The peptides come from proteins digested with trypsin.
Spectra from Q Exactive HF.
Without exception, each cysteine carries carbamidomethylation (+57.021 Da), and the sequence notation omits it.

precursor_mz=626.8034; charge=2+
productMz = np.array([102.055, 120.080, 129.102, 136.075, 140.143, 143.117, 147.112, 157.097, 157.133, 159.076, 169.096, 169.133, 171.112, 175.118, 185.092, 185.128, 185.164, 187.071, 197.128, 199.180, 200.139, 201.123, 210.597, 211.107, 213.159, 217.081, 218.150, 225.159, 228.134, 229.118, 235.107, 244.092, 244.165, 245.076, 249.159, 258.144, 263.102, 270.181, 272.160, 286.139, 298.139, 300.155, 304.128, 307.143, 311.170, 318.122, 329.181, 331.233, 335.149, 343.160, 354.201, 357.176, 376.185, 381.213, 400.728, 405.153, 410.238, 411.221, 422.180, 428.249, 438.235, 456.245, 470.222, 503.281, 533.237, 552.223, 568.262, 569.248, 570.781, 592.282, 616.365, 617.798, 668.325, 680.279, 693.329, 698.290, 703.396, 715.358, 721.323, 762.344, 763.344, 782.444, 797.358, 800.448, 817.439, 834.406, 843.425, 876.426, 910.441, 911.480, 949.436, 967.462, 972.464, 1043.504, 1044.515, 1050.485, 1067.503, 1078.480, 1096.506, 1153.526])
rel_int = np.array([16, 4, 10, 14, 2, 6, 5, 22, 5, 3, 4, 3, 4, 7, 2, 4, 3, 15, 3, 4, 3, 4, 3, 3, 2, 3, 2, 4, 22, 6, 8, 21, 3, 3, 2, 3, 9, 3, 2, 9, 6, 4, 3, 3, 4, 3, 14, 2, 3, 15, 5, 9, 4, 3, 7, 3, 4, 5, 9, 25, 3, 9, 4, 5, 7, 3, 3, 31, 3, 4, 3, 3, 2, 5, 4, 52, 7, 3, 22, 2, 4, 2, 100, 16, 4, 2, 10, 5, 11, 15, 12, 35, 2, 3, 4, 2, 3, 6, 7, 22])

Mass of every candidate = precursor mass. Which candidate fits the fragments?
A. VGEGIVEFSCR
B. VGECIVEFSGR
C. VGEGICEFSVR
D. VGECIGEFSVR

Option A, VGEGIVEFSCR. b and y ions matched to peaks: 15 for A, 7 for B, 11 for C and 7 for D.

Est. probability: 99%
Marked peaks: 797.358 is y6 | 698.290 is y5 | 967.462 is y8 | 569.248 is y4 | 428.249 is a5 | 1153.526 is y10 | 157.097 is b2 | 244.092 is int GEG | 102.055 is E immonium | 187.071 is int GE | 343.160 is b4 | 910.441 is y7 | 129.102 is a2 | 357.176 is int GEGI | 422.180 is y3 | 286.139 is b3 | 456.245 is b5 | 235.107 is int FS | 175.118 is y1 | 1096.506 is y9 | 1078.480 is b10 | 143.117 is int GI-CO | 229.118 is int VE | 680.279 is y5-H2O | 300.155 is int EGI | 171.112 is int GI | 201.123 is int VE-CO | 376.185 is int VEF | 120.080 is F immonium | 211.107 is int VE-H2O | 335.149 is y2 | 552.223 is y4-NH3 | 185.164 is int IV-CO | 270.181 is int GIV | 438.235 is b5-H2O | 568.262 is y10-H2O++ | 617.798 is precursor-H2O++ | 159.076 is int GE-CO | 318.122 is y2-NH3 | 258.144 is a3 | 405.153 is y3-NH3 | 213.159 is int IV | 1050.485 is a10
Likely co-fragmented peptide: GRYGSAEIDEPSIGDIAK [z=3] - 147.112 is y1 | 218.150 is y2 | 331.233 is y3 | 503.281 is y5 | 592.282 is b6 | 616.365 is y6 | 703.396 is y7 | 721.323 is b7 | 800.448 is y8 | 834.406 is b8 | 949.436 is b9 | 1044.515 is y10